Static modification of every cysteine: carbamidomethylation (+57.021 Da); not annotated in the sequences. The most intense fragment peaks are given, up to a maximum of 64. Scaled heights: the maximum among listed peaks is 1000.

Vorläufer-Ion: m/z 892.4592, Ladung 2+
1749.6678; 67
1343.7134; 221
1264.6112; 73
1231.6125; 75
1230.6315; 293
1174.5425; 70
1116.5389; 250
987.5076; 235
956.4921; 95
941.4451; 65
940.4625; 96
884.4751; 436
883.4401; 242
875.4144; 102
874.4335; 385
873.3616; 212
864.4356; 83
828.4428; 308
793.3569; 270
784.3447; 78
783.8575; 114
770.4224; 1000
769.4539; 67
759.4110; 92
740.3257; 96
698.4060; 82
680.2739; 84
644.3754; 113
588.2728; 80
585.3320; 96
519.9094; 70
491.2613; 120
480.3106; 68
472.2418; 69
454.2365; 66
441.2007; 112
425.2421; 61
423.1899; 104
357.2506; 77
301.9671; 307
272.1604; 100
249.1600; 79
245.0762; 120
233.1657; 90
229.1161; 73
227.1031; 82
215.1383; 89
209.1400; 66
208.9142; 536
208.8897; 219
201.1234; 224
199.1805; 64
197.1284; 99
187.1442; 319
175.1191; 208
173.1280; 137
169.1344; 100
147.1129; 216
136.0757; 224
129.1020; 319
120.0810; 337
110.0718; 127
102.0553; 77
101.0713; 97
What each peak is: y13^2 = 770.4224; y7 = 874.4335; y10 = 1230.6315; parent-H2O^2 = 883.4401; y8 = 987.5076; y11 = 1343.7134; y1 = 175.1191; b2 = 245.0762; y5 = 644.3754; b4 = 441.2007; b4-H2O = 423.1899; y6 = 759.4110; a1 = 102.0553; int. DKID = 472.2418; int. DPVL = 425.2421
Suggested sequence: EDPVLDKIDDELLNR [99%]
Modifications: none
Matched intensity: 32%
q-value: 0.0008
Precursor neutral mass: 1782.904 Da
Stretches of unproven order: E1-D2, P3-V4, D6-K7, E11-N14

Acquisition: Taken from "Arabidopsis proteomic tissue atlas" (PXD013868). Species sampled: Arabidopsis thaliana. Experimental condition: strain: Columbia-0; genotype: wild type. Protein cleavage by trypsin. Fragment spectra were generated by HCD and measured on Q Exactive HF.